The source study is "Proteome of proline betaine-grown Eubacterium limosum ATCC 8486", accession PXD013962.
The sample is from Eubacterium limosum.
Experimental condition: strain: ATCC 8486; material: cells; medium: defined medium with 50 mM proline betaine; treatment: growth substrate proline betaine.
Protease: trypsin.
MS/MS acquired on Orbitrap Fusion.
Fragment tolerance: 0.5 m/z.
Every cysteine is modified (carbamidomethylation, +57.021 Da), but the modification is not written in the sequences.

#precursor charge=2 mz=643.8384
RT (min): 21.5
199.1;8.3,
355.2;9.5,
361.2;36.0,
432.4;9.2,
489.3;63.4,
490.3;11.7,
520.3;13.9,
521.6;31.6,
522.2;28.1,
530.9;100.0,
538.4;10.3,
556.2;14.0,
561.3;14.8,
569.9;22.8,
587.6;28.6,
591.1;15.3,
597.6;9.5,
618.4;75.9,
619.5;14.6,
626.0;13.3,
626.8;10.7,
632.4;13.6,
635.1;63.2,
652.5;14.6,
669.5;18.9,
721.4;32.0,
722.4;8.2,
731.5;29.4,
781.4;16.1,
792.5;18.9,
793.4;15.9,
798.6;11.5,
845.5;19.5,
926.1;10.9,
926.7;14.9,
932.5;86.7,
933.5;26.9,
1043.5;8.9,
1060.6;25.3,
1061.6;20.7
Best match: ILQSNLEGAGER (99%)
PTMs: none
Bond coverage: 9 of 11
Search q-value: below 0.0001
Measured neutral mass: 1285.662 Da
Stretches of unproven order: G10-R12
Peaks accounted for: 361.2 (y3+) | 432.4 (y4+) | 489.3 (y5+) | 618.4 (y6+) | 731.5 (y7+) | 845.5 (y8+) | 932.5 (y9+) | 1060.6 (y10+) | 530.9 (y10++) | 587.6 (y11++) | 355.2 (b3+) | 669.5 (b6+) | 798.6 (b7+) | 538.4 (b5-H2O+) | 652.5 (b6-NH3+) | 635.1 (parent-H2O++) | 490.3 (y5+ M+1) | 619.5 (y6+ M+1) | 933.5 (y9+ M+1) | 1061.6 (y10+ M+1)